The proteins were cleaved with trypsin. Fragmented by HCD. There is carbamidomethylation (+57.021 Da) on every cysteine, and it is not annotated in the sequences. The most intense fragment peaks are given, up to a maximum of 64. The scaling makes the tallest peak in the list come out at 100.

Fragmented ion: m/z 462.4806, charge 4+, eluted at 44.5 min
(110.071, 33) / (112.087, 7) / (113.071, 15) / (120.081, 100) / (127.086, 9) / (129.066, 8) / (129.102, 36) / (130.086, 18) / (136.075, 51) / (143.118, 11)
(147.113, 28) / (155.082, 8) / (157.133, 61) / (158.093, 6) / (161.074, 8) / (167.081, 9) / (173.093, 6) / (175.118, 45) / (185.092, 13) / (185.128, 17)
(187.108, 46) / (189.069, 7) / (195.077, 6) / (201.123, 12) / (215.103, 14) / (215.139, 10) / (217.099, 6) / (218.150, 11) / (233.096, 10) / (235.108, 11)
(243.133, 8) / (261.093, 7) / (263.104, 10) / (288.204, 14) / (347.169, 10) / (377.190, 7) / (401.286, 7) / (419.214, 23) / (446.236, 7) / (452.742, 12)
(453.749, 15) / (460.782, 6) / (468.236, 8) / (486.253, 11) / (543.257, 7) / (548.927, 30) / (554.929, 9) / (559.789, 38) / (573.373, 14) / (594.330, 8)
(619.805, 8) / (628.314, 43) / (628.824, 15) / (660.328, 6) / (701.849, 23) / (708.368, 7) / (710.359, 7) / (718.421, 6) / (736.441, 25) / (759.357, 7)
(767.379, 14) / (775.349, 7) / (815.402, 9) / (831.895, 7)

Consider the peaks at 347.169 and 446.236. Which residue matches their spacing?
Gap 99.067: valine (V), residue mass 99.068.

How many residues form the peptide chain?
Length: 16 residues.

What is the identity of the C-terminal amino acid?
R, that is, arginine.

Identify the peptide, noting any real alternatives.
AIEMFHFRGPSQVGDR (confidence 99%)

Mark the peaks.
110.071 (H immonium), 112.087 (R-NH3 immonium), 120.081 (F immonium), 127.086 (int GP-CO), 155.082 (int GP), 157.133 (a2), 158.093 (y1-NH3), 167.081 (int PS-H2O), 175.118 (y1), 185.092 (int PS), 185.128 (b2), 215.139 (int IE-CO), 243.133 (int IE), 347.169 (y3), 419.214 (y11 3+), 446.236 (y4), 468.236 (y12 3+), 486.253 (y9 2+), 554.929 (y14 3+), 559.789 (y10 2+), 619.805 (y11-NH3 2+), 628.314 (y11 2+), 701.849 (y12 2+), 767.379 (y13 2+), 815.402 (y8), 831.895 (y14 2+)